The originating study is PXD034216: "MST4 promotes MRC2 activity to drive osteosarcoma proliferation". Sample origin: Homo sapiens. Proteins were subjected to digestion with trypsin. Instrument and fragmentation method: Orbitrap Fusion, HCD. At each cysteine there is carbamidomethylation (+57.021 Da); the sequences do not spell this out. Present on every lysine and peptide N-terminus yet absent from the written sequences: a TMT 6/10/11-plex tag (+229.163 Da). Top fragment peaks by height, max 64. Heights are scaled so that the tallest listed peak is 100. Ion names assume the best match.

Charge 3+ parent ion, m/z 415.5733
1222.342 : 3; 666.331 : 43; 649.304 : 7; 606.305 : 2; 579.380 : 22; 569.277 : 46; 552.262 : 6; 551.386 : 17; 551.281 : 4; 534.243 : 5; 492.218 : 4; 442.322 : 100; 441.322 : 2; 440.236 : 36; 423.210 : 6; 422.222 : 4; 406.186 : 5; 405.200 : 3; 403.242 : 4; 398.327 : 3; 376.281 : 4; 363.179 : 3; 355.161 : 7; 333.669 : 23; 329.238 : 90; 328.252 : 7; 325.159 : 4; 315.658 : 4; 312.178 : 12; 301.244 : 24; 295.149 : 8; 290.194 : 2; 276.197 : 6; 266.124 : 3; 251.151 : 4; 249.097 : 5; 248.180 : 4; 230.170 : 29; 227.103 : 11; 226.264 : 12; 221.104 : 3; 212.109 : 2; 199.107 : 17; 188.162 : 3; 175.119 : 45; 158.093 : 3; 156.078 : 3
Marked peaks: y1 (175.119), y2 (312.178), y3 (440.236), y4 (569.277), y5 (666.331), y5²⁺ (333.669), b1 (329.238), b2 (442.322), b3 (579.380), b3²⁺ (290.194), b5²⁺ (403.242), y1-NH3 (158.093), y2-NH3 (295.149), y3-H2O (422.222), y3-NH3 (423.210), y3-NH3²⁺ (212.109), y5-NH3 (649.304), y5-NH3²⁺ (325.159), a1 (301.244), a3 (551.386), int PE-CO (199.107), int PE (227.103), int LH (251.151), int QH (266.124), int PEQ (355.161), int HPEQ (492.218), cleaved tag (230.170)
Proposed peptide: VLHPEQHR 99%
Formula: C52[13C]4H90N17[15N]O14 | Error: -0.6 ppm | Explained intensity: 87% | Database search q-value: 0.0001 | Protein match: DNA (cytosine-5)-methyltransferase 1 (DNMT1, P26358) | Location: 1539-1546 | Observed mass: 1243.698 Da